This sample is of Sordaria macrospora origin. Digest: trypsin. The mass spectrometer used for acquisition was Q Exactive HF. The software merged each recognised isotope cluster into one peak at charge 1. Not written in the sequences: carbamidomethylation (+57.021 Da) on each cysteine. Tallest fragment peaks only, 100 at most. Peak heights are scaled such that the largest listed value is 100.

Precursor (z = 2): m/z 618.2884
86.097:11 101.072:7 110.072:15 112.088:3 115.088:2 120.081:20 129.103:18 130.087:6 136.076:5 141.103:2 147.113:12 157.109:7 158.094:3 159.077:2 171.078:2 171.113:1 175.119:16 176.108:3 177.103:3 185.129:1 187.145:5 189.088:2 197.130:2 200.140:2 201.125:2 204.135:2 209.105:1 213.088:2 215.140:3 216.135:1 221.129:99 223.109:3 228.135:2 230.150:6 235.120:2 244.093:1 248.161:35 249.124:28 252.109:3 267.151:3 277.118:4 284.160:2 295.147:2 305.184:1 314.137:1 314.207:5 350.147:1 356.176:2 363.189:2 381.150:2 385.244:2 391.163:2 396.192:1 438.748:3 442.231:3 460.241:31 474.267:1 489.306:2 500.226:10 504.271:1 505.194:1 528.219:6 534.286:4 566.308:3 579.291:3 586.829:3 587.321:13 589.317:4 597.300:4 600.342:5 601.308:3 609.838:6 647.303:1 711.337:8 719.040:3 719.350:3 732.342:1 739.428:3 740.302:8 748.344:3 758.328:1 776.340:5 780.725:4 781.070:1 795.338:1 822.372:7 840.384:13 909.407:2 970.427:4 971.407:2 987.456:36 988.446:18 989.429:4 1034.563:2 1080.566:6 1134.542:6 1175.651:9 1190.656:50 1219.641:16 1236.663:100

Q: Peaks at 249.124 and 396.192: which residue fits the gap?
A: Gap of 147.068 observed, consistent with residue mass 147.068 for phenylalanine (F).

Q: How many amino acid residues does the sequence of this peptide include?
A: It contains 10 residues.

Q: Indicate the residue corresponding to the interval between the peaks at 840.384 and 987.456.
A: The spacing comes out at 147.072. That corresponds to phenylalanine (F), residue mass 147.068.

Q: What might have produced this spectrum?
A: TFFENHPDTK
Est. probability: 0.99

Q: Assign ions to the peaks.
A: 110.07 is imm H, 120.08 is imm F, 129.10 is y1-18, 130.09 is y1-17, 147.11 is y1, 213.09 is int. PD, 221.13 is a2, 230.15 is y2-18, 235.12 is int. HP, 244.09 is int. EN, 248.16 is y2, 249.12 is b2, 252.11 is int. NH, 267.15 is int. FF-28, 277.12 is int. FE, 295.15 is int. FF, 314.14 is int. PDT, 350.15 is int. HPD, 356.18 is y6(2+), 363.19 is y3, 381.15 is int. ENH, 391.16 is int. FEN, 396.19 is b3, 442.23 is y4-18, 460.24 is y4, 528.22 is int. FENH, 579.29 is y5-18, 597.30 is y5, 711.34 is y6, 748.34 is a6, 758.33 is b6-18, 776.34 is b6, 822.37 is y7-18, 840.38 is y7, 970.43 is y8-17, 987.46 is y8

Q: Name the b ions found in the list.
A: b2, b3 and b6.

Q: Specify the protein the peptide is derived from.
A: Arf-GAP domain-containing protein (SMACR_04786, A0A8S9A0T4), residues 92 to 101.